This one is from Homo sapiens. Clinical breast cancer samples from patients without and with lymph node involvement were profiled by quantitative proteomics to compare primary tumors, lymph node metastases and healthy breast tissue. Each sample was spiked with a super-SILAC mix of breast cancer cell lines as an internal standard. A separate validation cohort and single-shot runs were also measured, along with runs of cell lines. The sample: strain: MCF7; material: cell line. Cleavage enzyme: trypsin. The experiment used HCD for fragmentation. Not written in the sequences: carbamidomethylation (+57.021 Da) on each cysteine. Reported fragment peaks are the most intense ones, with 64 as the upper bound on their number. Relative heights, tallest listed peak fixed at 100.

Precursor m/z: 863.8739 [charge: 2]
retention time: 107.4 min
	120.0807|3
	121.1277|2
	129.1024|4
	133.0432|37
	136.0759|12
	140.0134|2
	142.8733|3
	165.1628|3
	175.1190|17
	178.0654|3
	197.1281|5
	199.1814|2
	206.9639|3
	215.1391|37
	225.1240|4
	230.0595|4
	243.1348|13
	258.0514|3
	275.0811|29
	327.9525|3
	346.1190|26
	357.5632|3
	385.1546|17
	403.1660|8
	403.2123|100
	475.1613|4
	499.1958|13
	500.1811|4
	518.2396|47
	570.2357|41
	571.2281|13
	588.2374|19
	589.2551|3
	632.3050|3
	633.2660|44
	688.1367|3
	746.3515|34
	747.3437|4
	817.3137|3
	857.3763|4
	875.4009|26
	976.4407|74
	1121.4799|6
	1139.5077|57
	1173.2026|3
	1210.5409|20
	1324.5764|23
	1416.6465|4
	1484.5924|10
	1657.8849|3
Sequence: EICNAYTELN(+0.98)DPMR
Probability: 99%
Theoretical neutral mass: 1725.7338 Da | Bond coverage: 11 of 13
Fragment matches:
	120.0807|3 <unknown>
	121.1277|2 <unknown>
	129.1024|4 <unknown>
	133.0432|37 <Imm-C(cam)>
	136.0759|12 <Imm-Y>
	140.0134|2 <unknown>
	142.8733|3 <unknown>
	165.1628|3 <unknown>
	175.1190|17 <y1>
	178.0654|3 <unknown>
	197.1281|5 <unknown>
	199.1814|2 <unknown>
	206.9639|3 <unknown>
	215.1391|37 <a2>
	225.1240|4 <b2-H2O>
	230.0595|4 <unknown>
	243.1348|13 <b2>
	258.0514|3 <unknown>
	275.0811|29 <internal-CN>
	327.9525|3 <unknown>
	346.1190|26 <internal-CNA>
	357.5632|3 <unknown>
	385.1546|17 <b3-H2O>
	403.1660|8 <b3>
	403.2123|100 <y3>
	475.1613|4 <unknown>
	499.1958|13 <b4-H2O>
	500.1811|4 <b4-NH3>
	518.2396|47 <y4>
	570.2357|41 <b5-H2O>
	571.2281|13 <unknown>
	588.2374|19 <b5>
	589.2551|3 <unknown>
	632.3050|3 <unknown>
	633.2660|44 <y5>
	688.1367|3 <unknown>
	746.3515|34 <y6>
	747.3437|4 <unknown>
	817.3137|3 <unknown>
	857.3763|4 <y7-H2O>
	875.4009|26 <y7>
	976.4407|74 <y8>
	1121.4799|6 <y9-H2O>
	1139.5077|57 <y9>
	1173.2026|3 <unknown>
	1210.5409|20 <y10>
	1324.5764|23 <y11>
	1416.6465|4 <unknown>
	1484.5924|10 <unknown>
	1657.8849|3 <unknown>